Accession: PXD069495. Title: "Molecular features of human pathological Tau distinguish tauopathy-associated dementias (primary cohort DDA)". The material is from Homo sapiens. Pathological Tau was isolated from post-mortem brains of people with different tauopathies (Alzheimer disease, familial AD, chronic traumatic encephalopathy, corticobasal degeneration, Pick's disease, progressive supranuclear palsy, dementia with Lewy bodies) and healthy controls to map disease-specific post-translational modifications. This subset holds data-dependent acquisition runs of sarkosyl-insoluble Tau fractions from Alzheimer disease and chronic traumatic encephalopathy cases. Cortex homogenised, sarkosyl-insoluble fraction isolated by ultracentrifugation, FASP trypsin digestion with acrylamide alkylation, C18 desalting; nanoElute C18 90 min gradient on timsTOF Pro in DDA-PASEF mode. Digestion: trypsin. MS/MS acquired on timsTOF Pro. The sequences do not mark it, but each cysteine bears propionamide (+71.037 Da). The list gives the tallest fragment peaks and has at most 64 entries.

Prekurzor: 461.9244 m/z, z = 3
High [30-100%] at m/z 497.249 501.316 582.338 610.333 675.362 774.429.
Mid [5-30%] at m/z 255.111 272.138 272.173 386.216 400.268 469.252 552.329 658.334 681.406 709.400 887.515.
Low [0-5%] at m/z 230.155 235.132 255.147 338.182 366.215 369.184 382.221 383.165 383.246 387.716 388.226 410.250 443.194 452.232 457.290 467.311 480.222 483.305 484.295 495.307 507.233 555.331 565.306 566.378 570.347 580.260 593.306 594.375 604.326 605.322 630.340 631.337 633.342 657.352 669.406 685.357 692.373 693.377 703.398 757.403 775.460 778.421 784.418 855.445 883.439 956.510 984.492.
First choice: DRPQIVCTKPR 0.99
Molecular formula: C58H102N20O17S | Mass error: +4.4 ppm | Measured neutral mass: 1382.751 Da
Identified fragments: b2-NH3 = 255.111 | y2-NH3 = 255.147 | b2 = 272.138 | y2 = 272.173 | y5^2+ = 338.182 | b3 = 369.184 | int. RPQ = 382.221 | y3-NH3 = 383.246 | y6^2+ = 387.716 | y3 = 400.268 | a4 = 469.252 | b4-NH3 = 480.222 | y4-H2O = 483.305 | y4-NH3 = 484.295 | int. RPQI = 495.307 | b4 = 497.249 | y4 = 501.316 | a5 = 582.338 | b5-NH3 = 593.306 | b10^2+ = 605.322 | b5 = 610.333 | y5-H2O = 657.352 | y5-NH3 = 658.334 | y5 = 675.362 | a6 = 681.406 | b6-NH3 = 692.373 | b6 = 709.400 | y6-NH3 = 757.403 | y6 = 774.429 | b7 = 883.439 | y7 = 887.515 | b8 = 984.492